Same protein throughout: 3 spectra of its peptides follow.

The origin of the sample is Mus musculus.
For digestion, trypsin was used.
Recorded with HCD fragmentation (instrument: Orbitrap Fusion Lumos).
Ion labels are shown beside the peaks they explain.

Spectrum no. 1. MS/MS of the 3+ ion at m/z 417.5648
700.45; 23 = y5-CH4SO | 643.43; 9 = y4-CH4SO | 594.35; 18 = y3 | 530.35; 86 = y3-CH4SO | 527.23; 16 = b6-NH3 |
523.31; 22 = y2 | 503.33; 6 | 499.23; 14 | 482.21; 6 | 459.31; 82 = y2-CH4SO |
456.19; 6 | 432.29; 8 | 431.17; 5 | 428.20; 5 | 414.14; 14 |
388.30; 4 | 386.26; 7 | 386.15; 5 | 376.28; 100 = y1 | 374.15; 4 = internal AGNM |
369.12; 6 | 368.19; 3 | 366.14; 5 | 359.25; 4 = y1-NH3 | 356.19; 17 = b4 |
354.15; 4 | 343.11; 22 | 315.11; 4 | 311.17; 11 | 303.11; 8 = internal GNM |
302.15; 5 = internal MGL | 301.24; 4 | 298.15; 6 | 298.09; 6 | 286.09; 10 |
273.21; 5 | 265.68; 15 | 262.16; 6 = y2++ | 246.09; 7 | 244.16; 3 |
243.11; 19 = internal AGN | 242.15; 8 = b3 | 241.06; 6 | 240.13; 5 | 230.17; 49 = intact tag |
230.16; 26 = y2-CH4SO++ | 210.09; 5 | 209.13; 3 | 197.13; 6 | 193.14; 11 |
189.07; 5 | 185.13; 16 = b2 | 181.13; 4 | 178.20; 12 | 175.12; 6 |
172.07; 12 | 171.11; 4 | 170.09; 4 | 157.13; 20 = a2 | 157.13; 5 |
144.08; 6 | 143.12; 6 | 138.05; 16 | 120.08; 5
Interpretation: IAGNMGLAM[Oxidation]K[TMT6plex] (99%)

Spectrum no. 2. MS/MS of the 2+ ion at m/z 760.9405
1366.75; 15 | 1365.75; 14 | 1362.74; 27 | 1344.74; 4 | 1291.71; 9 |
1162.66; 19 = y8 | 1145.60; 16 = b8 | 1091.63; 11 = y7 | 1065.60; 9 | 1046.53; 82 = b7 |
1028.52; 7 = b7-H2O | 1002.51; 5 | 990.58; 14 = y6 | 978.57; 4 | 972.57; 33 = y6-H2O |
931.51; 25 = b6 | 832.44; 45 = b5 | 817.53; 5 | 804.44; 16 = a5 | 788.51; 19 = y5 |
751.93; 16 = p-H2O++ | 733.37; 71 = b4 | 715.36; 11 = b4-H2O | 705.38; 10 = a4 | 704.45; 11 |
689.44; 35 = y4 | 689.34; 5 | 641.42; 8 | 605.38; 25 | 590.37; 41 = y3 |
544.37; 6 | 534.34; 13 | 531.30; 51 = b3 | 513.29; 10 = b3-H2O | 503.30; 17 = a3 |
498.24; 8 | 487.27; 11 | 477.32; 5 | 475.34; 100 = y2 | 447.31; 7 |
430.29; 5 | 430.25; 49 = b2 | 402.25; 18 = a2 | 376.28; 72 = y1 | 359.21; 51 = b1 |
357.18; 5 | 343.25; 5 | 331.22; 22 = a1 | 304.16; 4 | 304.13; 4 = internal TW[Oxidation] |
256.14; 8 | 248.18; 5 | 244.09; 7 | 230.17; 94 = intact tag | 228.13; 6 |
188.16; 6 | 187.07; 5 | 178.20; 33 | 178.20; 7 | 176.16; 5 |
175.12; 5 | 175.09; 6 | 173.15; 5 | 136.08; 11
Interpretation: [TMT6plex]-EATW[Oxidation]VVDVK[TMT6plex] (90%)

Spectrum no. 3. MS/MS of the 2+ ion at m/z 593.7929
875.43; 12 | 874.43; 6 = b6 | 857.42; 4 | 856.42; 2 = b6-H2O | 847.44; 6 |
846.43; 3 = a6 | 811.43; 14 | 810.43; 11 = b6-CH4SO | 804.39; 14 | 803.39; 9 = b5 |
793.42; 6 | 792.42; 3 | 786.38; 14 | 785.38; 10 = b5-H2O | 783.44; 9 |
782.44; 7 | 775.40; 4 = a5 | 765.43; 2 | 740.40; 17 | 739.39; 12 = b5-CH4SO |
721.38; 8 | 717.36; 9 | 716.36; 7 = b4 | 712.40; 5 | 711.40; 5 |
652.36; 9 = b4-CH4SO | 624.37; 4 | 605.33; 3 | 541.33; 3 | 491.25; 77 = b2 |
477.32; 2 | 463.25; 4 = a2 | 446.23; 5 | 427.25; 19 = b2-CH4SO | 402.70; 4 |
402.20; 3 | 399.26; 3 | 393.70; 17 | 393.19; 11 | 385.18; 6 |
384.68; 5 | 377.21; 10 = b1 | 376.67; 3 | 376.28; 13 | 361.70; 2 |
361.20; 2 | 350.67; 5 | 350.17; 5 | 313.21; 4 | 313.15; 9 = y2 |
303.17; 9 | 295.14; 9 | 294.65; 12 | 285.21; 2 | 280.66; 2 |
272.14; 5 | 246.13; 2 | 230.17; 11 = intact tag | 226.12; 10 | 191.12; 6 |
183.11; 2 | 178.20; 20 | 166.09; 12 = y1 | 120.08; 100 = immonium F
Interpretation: [TMT6plex]-M[Oxidation]NPQSAFF (99%)

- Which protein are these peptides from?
  Sterol carrier protein 2 (Scp2, P32020).

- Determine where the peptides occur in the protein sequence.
  EATWVVDVK (471-479), MNPQSAFF (512-519), IAGNMGLAMK (525-534).

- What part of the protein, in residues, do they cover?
  The sequence coverage is 27 of 547 residues, equal to 5%.